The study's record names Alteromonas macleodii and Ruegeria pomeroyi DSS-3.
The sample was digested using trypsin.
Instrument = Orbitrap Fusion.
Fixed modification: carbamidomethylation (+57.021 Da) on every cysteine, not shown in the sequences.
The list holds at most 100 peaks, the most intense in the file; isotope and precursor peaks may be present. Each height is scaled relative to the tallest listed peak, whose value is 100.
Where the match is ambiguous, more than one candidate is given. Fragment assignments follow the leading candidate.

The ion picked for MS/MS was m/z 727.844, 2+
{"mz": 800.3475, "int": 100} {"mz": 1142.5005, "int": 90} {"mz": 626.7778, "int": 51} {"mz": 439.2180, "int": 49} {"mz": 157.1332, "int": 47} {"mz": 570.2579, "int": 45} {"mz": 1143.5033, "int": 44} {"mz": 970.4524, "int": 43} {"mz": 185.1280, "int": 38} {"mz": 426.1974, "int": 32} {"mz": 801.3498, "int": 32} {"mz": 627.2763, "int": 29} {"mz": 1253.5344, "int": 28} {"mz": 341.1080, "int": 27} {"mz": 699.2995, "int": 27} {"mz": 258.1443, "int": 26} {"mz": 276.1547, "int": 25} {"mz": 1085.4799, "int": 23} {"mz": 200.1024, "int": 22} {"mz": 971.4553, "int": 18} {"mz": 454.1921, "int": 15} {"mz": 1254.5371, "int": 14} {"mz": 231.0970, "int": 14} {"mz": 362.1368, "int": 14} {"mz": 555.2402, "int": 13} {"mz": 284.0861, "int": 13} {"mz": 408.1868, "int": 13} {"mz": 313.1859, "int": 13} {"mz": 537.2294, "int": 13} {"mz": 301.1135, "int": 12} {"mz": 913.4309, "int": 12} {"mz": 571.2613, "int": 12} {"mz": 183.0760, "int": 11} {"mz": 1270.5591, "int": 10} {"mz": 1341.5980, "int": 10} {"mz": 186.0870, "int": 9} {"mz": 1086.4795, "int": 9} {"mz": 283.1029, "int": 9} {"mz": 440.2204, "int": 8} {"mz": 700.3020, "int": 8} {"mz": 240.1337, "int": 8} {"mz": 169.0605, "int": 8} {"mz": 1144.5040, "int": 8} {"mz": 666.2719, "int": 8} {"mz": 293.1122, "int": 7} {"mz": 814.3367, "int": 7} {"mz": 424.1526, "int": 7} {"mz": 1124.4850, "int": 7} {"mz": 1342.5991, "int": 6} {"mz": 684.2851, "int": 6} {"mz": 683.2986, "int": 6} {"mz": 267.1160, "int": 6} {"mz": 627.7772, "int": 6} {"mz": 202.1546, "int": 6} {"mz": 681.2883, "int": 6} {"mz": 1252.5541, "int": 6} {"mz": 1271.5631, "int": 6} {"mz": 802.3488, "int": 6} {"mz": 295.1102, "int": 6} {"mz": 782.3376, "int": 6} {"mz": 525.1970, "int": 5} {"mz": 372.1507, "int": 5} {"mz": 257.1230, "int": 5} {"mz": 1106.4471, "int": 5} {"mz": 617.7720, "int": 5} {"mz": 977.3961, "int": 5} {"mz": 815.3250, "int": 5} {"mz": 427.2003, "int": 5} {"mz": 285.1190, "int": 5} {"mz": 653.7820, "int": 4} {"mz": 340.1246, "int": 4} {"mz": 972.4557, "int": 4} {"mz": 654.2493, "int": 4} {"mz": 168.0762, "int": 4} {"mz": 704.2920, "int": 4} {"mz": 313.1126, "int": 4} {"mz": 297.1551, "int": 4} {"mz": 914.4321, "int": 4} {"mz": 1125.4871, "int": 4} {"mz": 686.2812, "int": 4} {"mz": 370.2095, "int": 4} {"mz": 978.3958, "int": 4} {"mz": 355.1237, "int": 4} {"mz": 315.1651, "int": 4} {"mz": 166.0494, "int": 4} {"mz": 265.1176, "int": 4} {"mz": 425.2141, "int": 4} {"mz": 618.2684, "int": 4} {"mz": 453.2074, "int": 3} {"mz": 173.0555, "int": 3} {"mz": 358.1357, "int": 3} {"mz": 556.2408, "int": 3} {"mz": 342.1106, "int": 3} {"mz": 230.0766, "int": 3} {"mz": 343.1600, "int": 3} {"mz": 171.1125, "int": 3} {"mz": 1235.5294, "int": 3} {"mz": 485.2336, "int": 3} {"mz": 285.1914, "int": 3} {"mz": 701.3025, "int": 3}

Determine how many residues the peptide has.
13 residues in total.

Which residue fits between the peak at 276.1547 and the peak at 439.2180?
The residue mass of tyrosine (Y) is 163.0633, which matches the gap of 163.0633.

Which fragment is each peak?
276.15 y2; 439.22 y3; 570.26 y4; 699.30 y5; 800.35 y6; 913.43 y7; 970.45 y8; 1085.48 y9; 1142.50 y10; 1270.56 y11; 1341.60 y12; 185.13 b2; 313.19 b3; 370.21 b4; 485.23 b5; 258.14 y2-H2O; 681.29 y5-H2O; 782.34 y6-H2O; 1124.49 y10-H2O; 1252.55 y11-H2O; 1253.53 y11-NH3; 626.78 y11-H2O^2; 157.13 a2; 285.19 a3; 171.11 GI internal; 173.06 GD internal; 186.09 QG internal; 200.10 AQ internal; 230.08 GDG internal; 231.10 TE internal; 257.12 AQG internal; 265.12 YE-CO internal; 267.12 MY-CO internal; 293.11 YE internal; 295.11 MY internal; 301.11 QGD internal; 343.16 GDGI internal; 358.14 QGDG internal; 362.14 TEM internal; 372.15 AQGD internal; 424.15 EMY internal; 525.20 TEMY internal; 440.22 y3+i; 571.26 y4+i; 627.28 y11-H2O^2+i; 627.78 y11-H2O^2+2i; 700.30 y5+i; 701.30 y5+2i; 801.35 y6+i; 802.35 y6+2i; 914.43 y7+i; 971.46 y8+i; 972.46 y8+2i; 1086.48 y9+i; 1125.49 y10-H2O+i; 1143.50 y10+i; 1144.50 y10+2i; 1254.54 y11-NH3+i; 1271.56 y11+i; 1342.60 y12+i

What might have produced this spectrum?
LAQGDGITEMYEK (99%)

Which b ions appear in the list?
b2, b3, b4 and b5.

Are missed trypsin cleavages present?
No site was missed.

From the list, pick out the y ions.
y2, y3, y4, y5, y6, y7, y8, y9, y10, y11 and y12.

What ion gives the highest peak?
The ion observed at m/z 800.3475 is y6. It represents the last 6 residues (TEMYEK), charge 1+.